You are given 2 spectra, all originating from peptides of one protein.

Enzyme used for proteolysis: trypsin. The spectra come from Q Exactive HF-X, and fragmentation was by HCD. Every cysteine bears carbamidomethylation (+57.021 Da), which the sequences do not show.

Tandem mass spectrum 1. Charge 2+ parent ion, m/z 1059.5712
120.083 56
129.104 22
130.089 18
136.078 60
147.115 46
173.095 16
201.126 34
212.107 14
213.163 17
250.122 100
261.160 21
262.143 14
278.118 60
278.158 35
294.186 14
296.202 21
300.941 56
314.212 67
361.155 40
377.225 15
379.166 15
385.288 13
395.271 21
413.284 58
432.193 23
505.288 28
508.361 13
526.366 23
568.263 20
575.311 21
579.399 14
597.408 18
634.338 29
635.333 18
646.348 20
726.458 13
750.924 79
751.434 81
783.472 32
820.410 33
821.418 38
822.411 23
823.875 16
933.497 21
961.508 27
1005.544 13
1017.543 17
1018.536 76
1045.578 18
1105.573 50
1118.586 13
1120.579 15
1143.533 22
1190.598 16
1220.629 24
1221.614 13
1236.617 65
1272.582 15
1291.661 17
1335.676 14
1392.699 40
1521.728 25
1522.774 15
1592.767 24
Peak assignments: {"147.115": "y1 +K", "262.143": "y2 +D", "575.311": "y5 +AEL", "646.348": "y6 +A", "961.508": "y9 +PAF", "1018.536": "y10 +G", "1105.573": "y11 +S", "1236.617": "y12 +M", "1335.676": "y13 +V", "1392.699": "y14 +G", "1521.728": "y15 +E", "1592.767": "y16 +A", "201.126": "b2 +SI", "314.212": "b3 +I", "413.284": "b4 +V", "526.366": "b5 +L", "597.408": "b6 +A", "726.458": "b7 +E", "783.472": "b8 +G", "129.104": "y1-H2O", "130.089": "y1-NH3", "296.202": "b3-H2O", "395.271": "b4-H2O", "508.361": "b5-H2O", "579.399": "b6-H2O", "385.288": "a4", "120.083": "Imm-F"}
Putative peptide: SIIVLAEGVMSGPAFAAELDK, 99%

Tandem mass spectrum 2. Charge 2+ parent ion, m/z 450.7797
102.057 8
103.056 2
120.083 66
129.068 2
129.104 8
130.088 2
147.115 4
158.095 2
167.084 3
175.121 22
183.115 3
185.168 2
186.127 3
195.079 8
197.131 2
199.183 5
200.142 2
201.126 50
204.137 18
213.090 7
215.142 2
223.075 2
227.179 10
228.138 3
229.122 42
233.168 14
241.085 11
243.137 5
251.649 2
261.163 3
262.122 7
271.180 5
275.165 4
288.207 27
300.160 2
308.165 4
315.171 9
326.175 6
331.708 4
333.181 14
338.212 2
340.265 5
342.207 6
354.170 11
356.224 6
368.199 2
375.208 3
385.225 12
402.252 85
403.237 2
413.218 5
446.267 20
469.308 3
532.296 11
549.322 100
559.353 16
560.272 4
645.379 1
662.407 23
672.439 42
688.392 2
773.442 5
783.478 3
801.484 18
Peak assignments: {"147.115": "y1 +K", "204.137": "y2 +G", "333.181": "y3 +E", "446.267": "y4 +L", "559.353": "y5 +L", "672.439": "y6 +L", "801.484": "y7 +E", "229.122": "b2 +VE", "342.207": "b3 +L", "129.104": "y1-H2O", "130.088": "y1-NH3", "186.127": "y2-H2O", "315.171": "y3-H2O", "783.478": "y7-H2O", "201.126": "a2", "300.160": "int. LEG", "338.212": "int. ELL-H2O", "340.265": "int. LLL", "356.224": "int. ELL", "469.308": "int. ELLL", "102.057": "Imm-E"}
Putative peptide: VELLLEGK, 99%

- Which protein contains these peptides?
  ATP-dependent 6-phosphofructokinase (pfkA, A0A1D2KC71, Brochothrix thermosphacta).

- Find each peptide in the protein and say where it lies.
  SIIVLAEGVMSGPAFAAELDK (216-236), VELLLEGK (272-279).

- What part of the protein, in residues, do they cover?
  In residues: 29 of 319, or 9%.